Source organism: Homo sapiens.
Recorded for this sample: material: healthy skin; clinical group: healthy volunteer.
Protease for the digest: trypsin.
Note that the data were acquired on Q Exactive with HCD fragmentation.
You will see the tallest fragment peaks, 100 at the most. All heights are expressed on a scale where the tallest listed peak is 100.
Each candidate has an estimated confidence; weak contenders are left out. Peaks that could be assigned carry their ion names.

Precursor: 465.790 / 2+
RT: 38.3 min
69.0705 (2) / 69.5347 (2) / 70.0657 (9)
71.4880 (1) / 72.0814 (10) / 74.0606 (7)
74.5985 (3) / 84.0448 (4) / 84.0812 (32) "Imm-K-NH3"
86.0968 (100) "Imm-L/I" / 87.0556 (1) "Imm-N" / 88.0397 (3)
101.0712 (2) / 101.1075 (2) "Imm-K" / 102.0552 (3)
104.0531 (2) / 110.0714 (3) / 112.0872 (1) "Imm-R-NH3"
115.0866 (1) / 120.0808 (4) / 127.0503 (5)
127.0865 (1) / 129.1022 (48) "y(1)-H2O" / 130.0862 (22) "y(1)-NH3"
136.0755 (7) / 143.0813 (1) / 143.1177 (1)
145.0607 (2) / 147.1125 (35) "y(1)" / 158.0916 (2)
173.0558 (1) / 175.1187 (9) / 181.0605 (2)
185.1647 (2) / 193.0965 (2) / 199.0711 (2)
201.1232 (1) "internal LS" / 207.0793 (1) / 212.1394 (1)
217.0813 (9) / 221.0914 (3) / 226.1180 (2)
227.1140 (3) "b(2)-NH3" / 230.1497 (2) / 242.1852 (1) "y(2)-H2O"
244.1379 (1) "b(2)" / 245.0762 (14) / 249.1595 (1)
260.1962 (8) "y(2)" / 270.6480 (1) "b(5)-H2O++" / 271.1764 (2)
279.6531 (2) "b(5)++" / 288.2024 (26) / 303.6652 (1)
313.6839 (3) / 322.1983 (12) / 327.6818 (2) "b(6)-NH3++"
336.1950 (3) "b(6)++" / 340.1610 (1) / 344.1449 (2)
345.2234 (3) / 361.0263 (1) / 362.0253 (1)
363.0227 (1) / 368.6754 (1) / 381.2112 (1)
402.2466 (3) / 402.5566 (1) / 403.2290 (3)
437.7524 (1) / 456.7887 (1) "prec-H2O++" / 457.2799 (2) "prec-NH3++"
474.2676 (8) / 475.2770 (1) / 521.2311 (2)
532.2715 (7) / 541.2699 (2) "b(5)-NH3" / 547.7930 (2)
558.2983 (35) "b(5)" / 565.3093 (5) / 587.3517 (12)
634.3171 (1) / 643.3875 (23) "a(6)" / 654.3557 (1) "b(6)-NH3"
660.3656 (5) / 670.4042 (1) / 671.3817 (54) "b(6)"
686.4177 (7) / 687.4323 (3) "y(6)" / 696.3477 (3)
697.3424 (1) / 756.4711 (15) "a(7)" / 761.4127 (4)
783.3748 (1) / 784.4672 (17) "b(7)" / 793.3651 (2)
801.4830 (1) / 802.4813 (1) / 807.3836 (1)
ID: SRLSNLIK
Match probability: 0.95
Modifications: none
Theoretical neutral mass: 929.5658 Da
Share of listed intensity explained: 62%
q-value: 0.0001
Residues whose order the peaks leave open: S1-R2, L3-N5
Likely also present: DEVIEAVR, 2+, precursor 465.75. Ions: y(1) 175.1187, b(2) 245.0762, b(3) 344.1449, y(3) 345.2234, y(4) 474.2676, y(5) 587.3517, y(6) 686.4177